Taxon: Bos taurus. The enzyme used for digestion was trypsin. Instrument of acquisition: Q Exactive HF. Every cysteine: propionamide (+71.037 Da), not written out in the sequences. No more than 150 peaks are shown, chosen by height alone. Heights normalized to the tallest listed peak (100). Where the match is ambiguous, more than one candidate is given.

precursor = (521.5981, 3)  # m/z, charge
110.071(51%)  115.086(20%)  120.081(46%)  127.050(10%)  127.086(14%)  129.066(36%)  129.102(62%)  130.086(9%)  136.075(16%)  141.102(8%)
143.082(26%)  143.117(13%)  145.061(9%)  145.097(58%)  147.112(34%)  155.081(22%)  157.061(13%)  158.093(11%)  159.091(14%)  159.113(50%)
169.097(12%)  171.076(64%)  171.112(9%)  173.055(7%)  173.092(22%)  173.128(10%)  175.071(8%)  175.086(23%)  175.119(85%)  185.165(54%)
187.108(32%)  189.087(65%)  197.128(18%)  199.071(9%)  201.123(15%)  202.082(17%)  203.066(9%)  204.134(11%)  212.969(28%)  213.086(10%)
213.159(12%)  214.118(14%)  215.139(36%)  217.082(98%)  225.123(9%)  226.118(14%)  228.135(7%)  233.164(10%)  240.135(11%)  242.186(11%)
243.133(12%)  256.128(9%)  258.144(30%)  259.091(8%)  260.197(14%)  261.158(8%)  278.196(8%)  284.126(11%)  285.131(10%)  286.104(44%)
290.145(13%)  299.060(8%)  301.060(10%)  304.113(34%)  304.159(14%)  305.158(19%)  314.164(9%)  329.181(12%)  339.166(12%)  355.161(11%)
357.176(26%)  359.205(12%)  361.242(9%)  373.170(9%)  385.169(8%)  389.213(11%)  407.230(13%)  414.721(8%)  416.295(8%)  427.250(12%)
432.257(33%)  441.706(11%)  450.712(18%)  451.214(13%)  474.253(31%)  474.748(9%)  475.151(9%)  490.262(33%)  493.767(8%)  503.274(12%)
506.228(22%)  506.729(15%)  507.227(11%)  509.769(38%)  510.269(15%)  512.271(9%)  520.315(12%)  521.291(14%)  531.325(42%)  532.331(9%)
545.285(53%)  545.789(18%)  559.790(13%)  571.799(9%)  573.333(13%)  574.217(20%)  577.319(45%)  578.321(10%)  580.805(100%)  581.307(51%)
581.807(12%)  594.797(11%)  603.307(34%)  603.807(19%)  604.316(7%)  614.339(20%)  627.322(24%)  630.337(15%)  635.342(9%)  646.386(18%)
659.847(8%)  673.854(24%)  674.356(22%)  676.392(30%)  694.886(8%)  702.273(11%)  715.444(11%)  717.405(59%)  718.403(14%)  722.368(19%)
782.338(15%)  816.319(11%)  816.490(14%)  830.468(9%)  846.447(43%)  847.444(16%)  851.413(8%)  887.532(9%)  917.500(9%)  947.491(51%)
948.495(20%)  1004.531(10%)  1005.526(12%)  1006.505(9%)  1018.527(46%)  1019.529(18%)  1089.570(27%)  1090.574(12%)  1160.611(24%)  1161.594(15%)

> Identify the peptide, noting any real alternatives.
TDSVAAATEWVKER
Confidence: confident
Alternatives: none

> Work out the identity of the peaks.
y1-17: 158.093
immonium W: 159.091
y1: 175.119
a2: 189.087
b2-18: 199.071
int(AAA): 214.118
b2: 217.082
int(SVA-18): 240.135
int(SVA): 258.144
b3-18: 286.104
b3: 304.113
y2: 304.159
int(SVAA): 329.181
y5^2: 359.205
int(DSVA): 373.170
b4-18: 385.169
y6-18^2: 414.721
y3: 432.257
y7^2: 474.253
y8^2: 509.769
y8^2 iso1: 510.269
y4: 531.325
y4 iso1: 532.331
y9^2: 545.285
y9^2 iso1: 545.789
y10-18^2: 571.799
y10^2: 580.805
y10^2 iso1: 581.307
y10^2 iso2: 581.807
y11^2: 630.337
y12^2: 673.854
y12^2 iso1: 674.356
y5: 717.405
y5 iso1: 718.403
y13-18^2: 722.368
y6: 846.447
y6 iso1: 847.444
y7: 947.491
y7 iso1: 948.495
y8: 1018.527
y8 iso1: 1019.529
y9: 1089.570
y9 iso1: 1090.574
y10: 1160.611
Probably mixed in: GPAGLSSALLR/2 at m/z 521.31, with b2 155.081, b3 226.118, y6 646.386, y8 816.490, y9 887.532